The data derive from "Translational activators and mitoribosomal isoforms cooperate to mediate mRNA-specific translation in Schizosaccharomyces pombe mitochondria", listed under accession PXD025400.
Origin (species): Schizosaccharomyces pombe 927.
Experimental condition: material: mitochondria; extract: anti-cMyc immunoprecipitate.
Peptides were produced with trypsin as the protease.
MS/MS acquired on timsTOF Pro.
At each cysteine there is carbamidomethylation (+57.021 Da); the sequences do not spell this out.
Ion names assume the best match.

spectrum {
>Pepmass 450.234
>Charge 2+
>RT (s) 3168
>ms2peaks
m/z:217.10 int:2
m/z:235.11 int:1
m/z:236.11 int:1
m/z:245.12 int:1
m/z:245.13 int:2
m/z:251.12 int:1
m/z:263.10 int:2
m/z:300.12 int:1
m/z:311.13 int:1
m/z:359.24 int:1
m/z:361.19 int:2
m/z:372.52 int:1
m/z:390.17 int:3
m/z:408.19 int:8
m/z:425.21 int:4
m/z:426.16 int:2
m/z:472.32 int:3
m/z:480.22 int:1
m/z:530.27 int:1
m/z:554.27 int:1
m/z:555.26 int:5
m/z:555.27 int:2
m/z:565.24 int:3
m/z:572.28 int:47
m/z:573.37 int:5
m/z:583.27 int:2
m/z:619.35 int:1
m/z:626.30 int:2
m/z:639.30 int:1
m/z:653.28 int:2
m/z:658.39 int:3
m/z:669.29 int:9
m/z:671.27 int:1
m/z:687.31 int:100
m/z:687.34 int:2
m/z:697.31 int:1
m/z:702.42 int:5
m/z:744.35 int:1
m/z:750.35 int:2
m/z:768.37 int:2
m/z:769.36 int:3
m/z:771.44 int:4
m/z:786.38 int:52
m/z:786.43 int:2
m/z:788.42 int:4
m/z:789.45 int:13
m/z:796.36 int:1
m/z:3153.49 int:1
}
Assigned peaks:
235.11 int DF-CO
245.12 y2-NH3
263.10 int DF
408.19 y3-NH3
425.21 y3
426.16 int DFY
554.27 y4-H2O
555.26 y4-NH3
572.28 y4
669.29 y5-H2O
687.31 y5
768.37 y6-H2O
769.36 y6-NH3
786.38 y6
Assignment: IVDFYSR [secure, 99%]
Modified residues: none
Chemical formula: C42H62N10O12
Monoisotopic mass: 898.4549 Da
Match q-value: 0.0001
Source protein: ATP synthase subunit f, mitochondrial (atp17, O94377)
Residues: 32-38
Order taken from the database: Y5-R7